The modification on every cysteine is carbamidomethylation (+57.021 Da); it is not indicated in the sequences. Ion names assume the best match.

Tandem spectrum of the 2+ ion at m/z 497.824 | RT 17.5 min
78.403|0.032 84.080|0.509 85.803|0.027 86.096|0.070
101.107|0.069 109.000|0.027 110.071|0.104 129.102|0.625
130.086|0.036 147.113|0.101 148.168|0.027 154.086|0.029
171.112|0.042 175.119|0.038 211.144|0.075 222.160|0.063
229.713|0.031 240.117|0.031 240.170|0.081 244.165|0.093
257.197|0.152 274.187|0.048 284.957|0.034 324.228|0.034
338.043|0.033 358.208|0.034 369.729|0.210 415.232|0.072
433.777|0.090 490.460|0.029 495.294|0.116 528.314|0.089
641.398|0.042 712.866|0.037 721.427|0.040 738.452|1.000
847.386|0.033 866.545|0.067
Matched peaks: {"147.113": "y1 +K", "244.165": "y2 +P", "358.208": "y3 +N", "415.232": "y4 +G", "528.314": "y5 +I", "641.398": "y6 +L", "738.452": "y7 +P", "369.729": "y7 2+", "866.545": "y8 +K", "433.777": "y8 2+", "257.197": "b2 +KK", "129.102": "y1-H2O", "130.086": "y1-NH3", "721.427": "y7-NH3", "240.170": "b2-NH3", "101.107": "a1", "171.112": "internal-IG", "211.144": "internal-PL", "324.228": "internal-PLI", "495.294": "internal-PLIGN", "84.080": "imm K-NH3", "86.096": "imm L/I"}
Best hit: KKPLIGNPK, 0.99
PTMs: none; Calculated monoisotopic mass: 993.6335 Da; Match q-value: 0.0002; Neutral mass: 993.633 Da

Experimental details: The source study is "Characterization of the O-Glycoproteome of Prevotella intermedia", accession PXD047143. Organism: Prevotella intermedia ATCC 25611 = DSM 20706. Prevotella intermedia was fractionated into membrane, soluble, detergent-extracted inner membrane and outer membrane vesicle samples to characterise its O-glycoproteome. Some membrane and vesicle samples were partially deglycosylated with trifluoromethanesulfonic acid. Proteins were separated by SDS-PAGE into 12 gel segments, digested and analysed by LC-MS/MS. Sample conditions: strain: ATCC 25611. Digestion: trypsin. Acquired on Orbitrap Fusion Lumos.